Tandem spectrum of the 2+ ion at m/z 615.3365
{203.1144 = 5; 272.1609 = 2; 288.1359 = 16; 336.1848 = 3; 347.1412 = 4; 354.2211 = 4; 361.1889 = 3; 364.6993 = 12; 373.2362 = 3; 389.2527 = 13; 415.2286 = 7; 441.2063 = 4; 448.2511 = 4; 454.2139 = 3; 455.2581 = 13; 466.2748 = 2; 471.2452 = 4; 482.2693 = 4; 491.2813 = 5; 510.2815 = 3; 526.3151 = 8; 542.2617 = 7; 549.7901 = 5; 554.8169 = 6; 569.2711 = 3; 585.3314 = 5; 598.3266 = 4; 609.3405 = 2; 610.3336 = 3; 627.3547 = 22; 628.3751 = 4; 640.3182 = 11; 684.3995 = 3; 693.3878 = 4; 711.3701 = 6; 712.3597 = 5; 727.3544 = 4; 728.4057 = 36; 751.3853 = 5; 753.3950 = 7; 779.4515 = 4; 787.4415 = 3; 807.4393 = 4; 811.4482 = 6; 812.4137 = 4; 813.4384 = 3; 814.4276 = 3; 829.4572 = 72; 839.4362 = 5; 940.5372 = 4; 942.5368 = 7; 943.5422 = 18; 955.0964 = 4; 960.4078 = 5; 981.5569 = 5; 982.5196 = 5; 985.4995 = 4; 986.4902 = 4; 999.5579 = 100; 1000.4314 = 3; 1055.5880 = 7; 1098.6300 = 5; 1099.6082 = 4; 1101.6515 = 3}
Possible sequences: {"MVGLTTTHTLR": "99%"}
PTMs: none
Calculated monoisotopic mass: 1228.6598 Da
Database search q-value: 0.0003
Protein: EPM2A-interacting protein 1 (Epm2aip1, Q8VEH5)
Protein's organism: Mus musculus
Explained peaks:
| m/z | ion |
|---|---|
| 272.1609 | int GLT |
| 288.1359 | b3 |
| 364.6993 | y6^2 |
| 389.2527 | y3 |
| 415.2286 | y7^2 |
| 441.2063 | int TTTH |
| 491.2813 | y9-H2O^2 |
| 526.3151 | y4 |
| 609.3405 | y5-H2O |
| 610.3336 | y5-NH3 |
| 627.3547 | y5 |
| 711.3701 | y6-NH3 |
| 728.4057 | y6 |
| 811.4482 | y7-H2O |
| 812.4137 | y7-NH3 |
| 829.4572 | y7 |
| 942.5368 | y8 |
| 981.5569 | y9-H2O |
| 982.5196 | y9-NH3 |
| 999.5579 | y9 |
| 1098.6300 | y10 |

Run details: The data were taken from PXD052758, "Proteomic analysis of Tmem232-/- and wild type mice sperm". Taxonomy: Mus musculus. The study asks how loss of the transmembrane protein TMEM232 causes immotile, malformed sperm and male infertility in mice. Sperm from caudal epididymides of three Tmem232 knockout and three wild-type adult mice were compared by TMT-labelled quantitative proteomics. Sample details: material: sperm from caudal epididymis; time: 8 weeks old; multiplexed genotypes: Tmem232 knockout and wild type. For digestion, trypsin was used. Source instrument: timsTOF Pro. Fragments with a clear isotope pattern were recalculated as singly charged ions.